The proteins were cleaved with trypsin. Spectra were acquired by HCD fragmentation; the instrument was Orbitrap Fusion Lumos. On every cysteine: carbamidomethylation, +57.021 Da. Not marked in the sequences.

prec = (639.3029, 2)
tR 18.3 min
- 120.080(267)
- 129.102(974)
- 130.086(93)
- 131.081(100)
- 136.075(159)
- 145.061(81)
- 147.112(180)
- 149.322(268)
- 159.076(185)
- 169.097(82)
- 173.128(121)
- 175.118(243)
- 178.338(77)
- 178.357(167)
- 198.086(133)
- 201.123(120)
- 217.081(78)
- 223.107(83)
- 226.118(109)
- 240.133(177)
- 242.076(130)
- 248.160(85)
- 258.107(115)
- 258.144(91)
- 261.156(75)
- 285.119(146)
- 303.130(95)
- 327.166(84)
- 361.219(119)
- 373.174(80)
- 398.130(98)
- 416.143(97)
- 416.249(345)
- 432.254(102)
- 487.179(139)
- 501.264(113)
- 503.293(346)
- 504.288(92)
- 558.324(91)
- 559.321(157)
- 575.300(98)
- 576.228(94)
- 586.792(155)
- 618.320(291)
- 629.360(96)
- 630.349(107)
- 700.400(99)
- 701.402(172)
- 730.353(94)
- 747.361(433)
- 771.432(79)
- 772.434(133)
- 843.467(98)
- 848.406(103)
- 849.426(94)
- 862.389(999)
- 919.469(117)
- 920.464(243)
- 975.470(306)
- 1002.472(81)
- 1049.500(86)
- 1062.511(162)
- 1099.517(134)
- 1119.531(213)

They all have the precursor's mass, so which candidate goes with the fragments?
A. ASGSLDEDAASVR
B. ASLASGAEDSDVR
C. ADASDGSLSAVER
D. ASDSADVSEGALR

Choice A (ASGSLDEDAASVR). Compare the matched b and y ions: 12 for A, 3 for B, 2 for C and 3 for D.

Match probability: 99%
What each peak is:
ion	m/z
a2	131.081
b2	159.076
y1	175.118
b3-18	198.086
GSL-18 internal	240.133
DAA internal	258.107
GSL internal	258.144
b4-18	285.119
b4	303.130
y3	361.219
GSLD internal	373.174
y4	432.254
y5	503.293
y6	618.320
y7	747.361
y8	862.389
y9	975.470
y10	1062.511
y11	1119.531